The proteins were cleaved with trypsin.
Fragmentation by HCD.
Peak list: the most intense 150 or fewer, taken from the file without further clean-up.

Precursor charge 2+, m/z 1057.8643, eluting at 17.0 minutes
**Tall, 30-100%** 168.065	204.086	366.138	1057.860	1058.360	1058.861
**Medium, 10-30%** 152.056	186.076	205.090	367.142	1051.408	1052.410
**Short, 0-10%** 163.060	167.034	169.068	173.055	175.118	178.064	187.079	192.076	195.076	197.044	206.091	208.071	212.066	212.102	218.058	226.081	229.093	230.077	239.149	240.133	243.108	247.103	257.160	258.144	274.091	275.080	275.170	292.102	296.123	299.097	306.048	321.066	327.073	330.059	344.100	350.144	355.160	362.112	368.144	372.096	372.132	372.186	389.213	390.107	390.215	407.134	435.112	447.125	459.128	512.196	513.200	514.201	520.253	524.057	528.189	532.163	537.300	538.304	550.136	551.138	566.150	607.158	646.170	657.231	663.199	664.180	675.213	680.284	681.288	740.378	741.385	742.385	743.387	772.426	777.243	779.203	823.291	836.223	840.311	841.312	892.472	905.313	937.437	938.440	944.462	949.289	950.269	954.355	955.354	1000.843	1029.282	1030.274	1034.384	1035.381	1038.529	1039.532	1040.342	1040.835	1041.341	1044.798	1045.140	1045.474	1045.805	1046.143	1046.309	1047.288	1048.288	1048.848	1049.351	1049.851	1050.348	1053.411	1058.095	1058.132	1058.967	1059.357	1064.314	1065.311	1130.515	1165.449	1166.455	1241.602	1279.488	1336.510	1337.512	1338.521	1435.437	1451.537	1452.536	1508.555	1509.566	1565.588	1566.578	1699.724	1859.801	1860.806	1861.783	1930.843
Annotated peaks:
y2: 275.17
y3: 389.21
y4: 520.25
y5: 680.28
y6: 840.31
y7: 954.36
y8: 1051.41
y9: 1165.45
y10: 1279.49
y11: 1336.51
y12: 1451.54
y13: 1508.56
y14: 1565.59
b2: 173.06
b3: 230.08
b4: 390.11
b5: 550.14
b6: 607.16
b7: 664.18
b8: 779.20
b9: 836.22
b10: 950.27
b11: 1064.31
b14: 1435.44
y2-H2O: 257.16
y2-NH3: 258.14
y3-NH3: 372.19
y6-NH3: 823.29
y8-NH3: 1034.38
b3-H2O: 212.07
b4-H2O: 372.10
b7-H2O: 646.17
b11-NH3: 1047.29
a4: 362.11
prec-H2O^2: 1048.85
prec-NH3^2: 1049.35
prec^2: 1057.86
internal GGC(cam): 275.08
internal PNC(cam): 372.13
internal NC(cam)C(cam): 435.11
internal PNC(cam)C(cam): 532.16
internal NC(cam)C(cam)M: 566.15
internal PNC(cam)C(cam)M: 663.20
internal PNC(cam)C(cam)MN: 777.24
y3 iso1: 390.22
b5 iso1: 551.14
y5 iso1: 681.29
y6 iso1: 841.31
y7 iso1: 955.35
y8-NH3 iso1: 1035.38
b11-NH3 iso1: 1048.29
prec-NH3^2 iso1: 1049.85
prec-NH3^2 iso2: 1050.35
y8 iso1: 1052.41
y8 iso2: 1053.41
prec^2 iso1: 1058.36
prec^2 iso2: 1058.86
prec^2 iso3: 1059.36
b11 iso1: 1065.31
y9 iso1: 1166.46
y11 iso1: 1337.51
y11 iso2: 1338.52
y12 iso1: 1452.54
y13 iso1: 1509.57
y14 iso1: 1566.58
Match: DGGC(cam)C(cam)GGDGNNPNC(cam)C(cam)MNQK
Probability: 0.99
Theoretical neutral mass: 2113.7129 Da
Precursor mass error: +0.6 ppm
Backbone bonds with an ion: 16 of 18
Neutral mass: 2113.714 Da
Order not fixed by the main ion series: D1-G2, Q18-K19